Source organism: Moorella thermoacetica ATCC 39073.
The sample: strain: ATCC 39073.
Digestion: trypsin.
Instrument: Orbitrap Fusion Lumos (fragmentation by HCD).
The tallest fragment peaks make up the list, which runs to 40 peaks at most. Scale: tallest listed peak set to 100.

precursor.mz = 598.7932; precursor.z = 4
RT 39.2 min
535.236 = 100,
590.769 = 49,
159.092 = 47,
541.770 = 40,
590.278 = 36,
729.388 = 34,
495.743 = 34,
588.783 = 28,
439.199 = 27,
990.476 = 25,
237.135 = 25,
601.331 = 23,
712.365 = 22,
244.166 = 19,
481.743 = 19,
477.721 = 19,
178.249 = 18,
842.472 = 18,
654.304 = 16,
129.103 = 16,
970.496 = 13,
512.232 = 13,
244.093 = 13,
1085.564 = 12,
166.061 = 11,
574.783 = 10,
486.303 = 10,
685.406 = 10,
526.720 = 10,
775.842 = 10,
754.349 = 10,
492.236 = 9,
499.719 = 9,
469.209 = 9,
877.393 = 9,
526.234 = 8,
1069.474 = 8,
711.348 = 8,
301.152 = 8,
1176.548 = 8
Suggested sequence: VHSTHSNNLWMNELQDNKPK
Match probability: 99%
Modifications: none
Formula: C102H158N32O33S
Theoretical neutral mass: 2391.1390 Da
Precursor error: +2.0 ppm
Explained intensity: 49%
Bond coverage: 10 of 19
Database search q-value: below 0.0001
Peak assignments:
535.236 = 100 <?>,
590.769 = 49 <?>,
159.092 = 47 <Imm-W>,
541.770 = 40 <?>,
590.278 = 36 <?>,
729.388 = 34 <y_6+>,
495.743 = 34 <b_9++>,
588.783 = 28 <b_10++>,
439.199 = 27 <b_8++>,
990.476 = 25 <b_9+>,
237.135 = 25 <b_2+>,
601.331 = 23 <y_5+>,
712.365 = 22 <y_6-NH3+>,
244.166 = 19 <y_2+>,
481.743 = 19 <?>,
477.721 = 19 <?>,
178.249 = 18 <?>,
842.472 = 18 <y_7+>,
654.304 = 16 <b_11++>,
129.103 = 16 <y_1-H2O+>,
970.496 = 13 <?>,
512.232 = 13 <?>,
244.093 = 13 <internal NE>,
1085.564 = 12 <y_9+>,
166.061 = 11 <?>,
574.783 = 10 <?>,
486.303 = 10 <y_4+>,
685.406 = 10 <?>,
526.720 = 10 <?>,
775.842 = 10 <b_13++>,
754.349 = 10 <?>,
492.236 = 9 <?>,
499.719 = 9 <?>,
469.209 = 9 <?>,
877.393 = 9 <b_8+>,
526.234 = 8 <?>,
1069.474 = 8 <?>,
711.348 = 8 <?>,
301.152 = 8 <?>,
1176.548 = 8 <b_10+>